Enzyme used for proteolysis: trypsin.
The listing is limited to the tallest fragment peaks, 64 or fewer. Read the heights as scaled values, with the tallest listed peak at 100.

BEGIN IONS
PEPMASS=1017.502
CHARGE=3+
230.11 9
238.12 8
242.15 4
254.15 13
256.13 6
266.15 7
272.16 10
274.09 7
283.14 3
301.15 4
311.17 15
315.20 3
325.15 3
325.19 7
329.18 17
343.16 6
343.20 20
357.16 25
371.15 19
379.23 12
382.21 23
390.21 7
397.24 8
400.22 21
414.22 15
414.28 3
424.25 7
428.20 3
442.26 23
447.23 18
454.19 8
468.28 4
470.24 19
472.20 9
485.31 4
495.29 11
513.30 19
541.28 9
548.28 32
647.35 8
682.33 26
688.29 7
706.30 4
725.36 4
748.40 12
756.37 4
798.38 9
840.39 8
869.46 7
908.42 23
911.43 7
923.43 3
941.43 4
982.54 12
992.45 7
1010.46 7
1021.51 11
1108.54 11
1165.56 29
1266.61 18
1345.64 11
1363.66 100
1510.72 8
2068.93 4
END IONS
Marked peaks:
- y3, 390.21
- y4, 447.23
- y5, 548.28
- y6, 647.35
- y7, 748.40
- y8, 908.42
- y9, 1021.51
- y10, 1108.54
- y11, 1165.56
- y12, 1266.61
- y13, 1363.66
- y13(2+), 682.33
- y14, 1510.72
- y20, 2068.93
- b3, 272.16
- b4, 343.20
- b5, 442.26
- b6, 513.30
- b9, 869.46
- b10, 982.54
- y13-H2O, 1345.64
- b3-H2O, 254.15
- b4-H2O, 325.19
- b5-H2O, 424.25
- b6-H2O, 495.29
- a4, 315.20
- a6, 485.31
- internal-SAA, 230.11
- internal-PSA-H2O, 238.12
- internal-AAV, 242.15
- internal-PSA, 256.13
- internal-SAAV, 329.18
- internal-PTGS, 343.16
- internal-PVC(+57.02), 357.16
- internal-PSAD, 371.15
- internal-PVC(+57.02)L, 470.24
- internal-PSADT, 472.20
Call: LSAAVAPVC(+57.02)LPSADTSFPTGSLC(+57.02)TVTGWGK - very strong
Modifications: carbamidomethylation on C9 and carbamidomethylation on C23 | Intensity explained: 73% | Neutral mass: 3049.484 Da